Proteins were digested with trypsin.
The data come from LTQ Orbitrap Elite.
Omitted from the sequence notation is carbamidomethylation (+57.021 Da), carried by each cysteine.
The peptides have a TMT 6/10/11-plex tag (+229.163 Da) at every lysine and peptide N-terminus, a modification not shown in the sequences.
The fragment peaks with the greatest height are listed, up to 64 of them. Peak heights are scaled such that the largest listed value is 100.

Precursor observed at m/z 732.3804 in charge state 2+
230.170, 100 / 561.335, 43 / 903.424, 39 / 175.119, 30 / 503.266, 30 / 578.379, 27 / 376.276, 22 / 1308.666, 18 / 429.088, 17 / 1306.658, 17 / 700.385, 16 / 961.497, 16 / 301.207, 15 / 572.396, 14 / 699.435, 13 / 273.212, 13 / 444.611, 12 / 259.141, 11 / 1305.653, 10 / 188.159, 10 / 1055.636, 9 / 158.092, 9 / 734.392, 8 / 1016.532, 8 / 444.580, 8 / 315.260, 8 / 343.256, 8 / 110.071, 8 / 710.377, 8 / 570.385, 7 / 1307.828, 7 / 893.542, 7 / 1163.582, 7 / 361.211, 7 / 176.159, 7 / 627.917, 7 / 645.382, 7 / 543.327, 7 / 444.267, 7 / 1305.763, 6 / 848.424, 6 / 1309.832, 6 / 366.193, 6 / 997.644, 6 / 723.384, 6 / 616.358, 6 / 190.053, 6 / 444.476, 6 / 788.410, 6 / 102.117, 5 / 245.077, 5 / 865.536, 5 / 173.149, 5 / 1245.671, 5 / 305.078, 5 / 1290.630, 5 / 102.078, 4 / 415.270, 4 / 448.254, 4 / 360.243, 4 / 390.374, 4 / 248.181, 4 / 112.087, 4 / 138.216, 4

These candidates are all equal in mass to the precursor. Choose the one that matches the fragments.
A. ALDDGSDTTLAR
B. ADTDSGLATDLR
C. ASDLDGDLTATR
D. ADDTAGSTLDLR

Choice C (ASDLDGDLTATR). b and y ions matched to peaks: 5 for A, 2 for B, 10 for C and 2 for D.

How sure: 0.99
Fragment annotation: 112.087 -> imm(R-NH3) | 158.092 -> y1-NH3 | 175.119 -> y1 | 230.170 -> tag ion | 259.141 -> y2-NH3 | 273.212 -> a1 | 301.207 -> b1 | 360.243 -> a2 | 448.254 -> y4 | 503.266 -> b3 | 543.327 -> y5-H2O | 561.335 -> y5 | 616.358 -> b4 | 723.384 -> precursor-H2O^2 | 788.410 -> b6 | 848.424 -> y8 | 903.424 -> b7 | 961.497 -> y9